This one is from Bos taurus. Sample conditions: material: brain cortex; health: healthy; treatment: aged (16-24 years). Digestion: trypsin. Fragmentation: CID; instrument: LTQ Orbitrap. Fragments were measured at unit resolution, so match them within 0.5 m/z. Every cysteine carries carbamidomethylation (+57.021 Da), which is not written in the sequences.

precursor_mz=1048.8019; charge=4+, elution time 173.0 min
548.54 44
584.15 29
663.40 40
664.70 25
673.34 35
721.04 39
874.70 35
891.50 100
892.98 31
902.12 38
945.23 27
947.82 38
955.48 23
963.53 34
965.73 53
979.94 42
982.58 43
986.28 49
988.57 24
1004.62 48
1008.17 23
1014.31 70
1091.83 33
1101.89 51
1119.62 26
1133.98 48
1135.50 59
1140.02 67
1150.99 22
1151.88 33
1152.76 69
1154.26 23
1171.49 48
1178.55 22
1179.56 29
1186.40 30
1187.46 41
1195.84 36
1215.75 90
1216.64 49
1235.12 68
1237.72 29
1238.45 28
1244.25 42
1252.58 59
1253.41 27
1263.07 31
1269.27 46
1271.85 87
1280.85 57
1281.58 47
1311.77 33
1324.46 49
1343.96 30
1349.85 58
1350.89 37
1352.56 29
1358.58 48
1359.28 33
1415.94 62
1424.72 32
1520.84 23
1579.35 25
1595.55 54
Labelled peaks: 548.54 y5, 663.40 y6, 891.50 y8, 1004.62 y9, 1135.50 y10, 988.57 y17²⁺, 1195.84 y21²⁺, 1252.58 y22²⁺, 1280.85 y23²⁺, 1324.46 y24²⁺, 1424.72 y26²⁺, 965.73 b9, 902.12 b18²⁺, 1237.72 b24²⁺, 1358.58 b26²⁺, 1415.94 b27²⁺, 982.58 b28³⁺, 1140.02 b32³⁺, 1235.12 b35³⁺, 1311.77 b37³⁺, 664.70 b13-H2O²⁺
Likeliest peptide: AVDHINTTIAPVLISSGLSVVEQEKLDNLMLDLDGTENK
Reliability: high
Calculated mass: 4191.1621 Da
Share of listed intensity explained: 38%
Cleavages seen: 19 of 38
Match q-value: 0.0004
Residues whose order the peaks leave open: A1-I9, A10-L13, I14-S15, S19-E22, Q23-E24, K25-L26, T36-E37, N38-K39